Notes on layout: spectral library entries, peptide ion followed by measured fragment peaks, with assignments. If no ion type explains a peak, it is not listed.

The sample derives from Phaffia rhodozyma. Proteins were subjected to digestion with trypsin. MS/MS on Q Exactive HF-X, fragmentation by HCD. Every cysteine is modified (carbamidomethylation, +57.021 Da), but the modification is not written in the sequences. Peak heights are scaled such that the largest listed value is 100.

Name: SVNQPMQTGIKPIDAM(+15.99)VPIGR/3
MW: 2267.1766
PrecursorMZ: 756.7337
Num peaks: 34
159.113 79 a2
187.108 36 b2
229.101 6 int. PM
243.109 55 int. NQ
301.150 20 b3
357.159 18 int. QPM
429.209 10 b4
442.277 32 y4
458.206 5 int. PMQT
515.229 7 int. PMQTG
541.346 6 y5
542.795 10 y10++
606.842 10 y11++
628.312 12 int. PMQTGI
688.380 4 y6
691.896 7 y13++
695.419 7 y7-CH4SO
742.418 10 y14++
759.418 20 y7
797.935 6 y15-NH3++
806.448 9 y15++
871.966 10 y16++
874.445 10 y8
888.495 41 y17-CH4SO++
911.493 5 y17-H2O++
911.990 7 y17-H2O++ M+1
920.494 100 y17++
976.012 12 y18-NH3++
1009.546 5 y19-CH4SO++
1020.583 15 y10-CH4SO
1041.545 14 y19++
1084.581 45 y10
1148.677 4 y11-CH4SO
1212.674 12 y11
ID confidence: 99%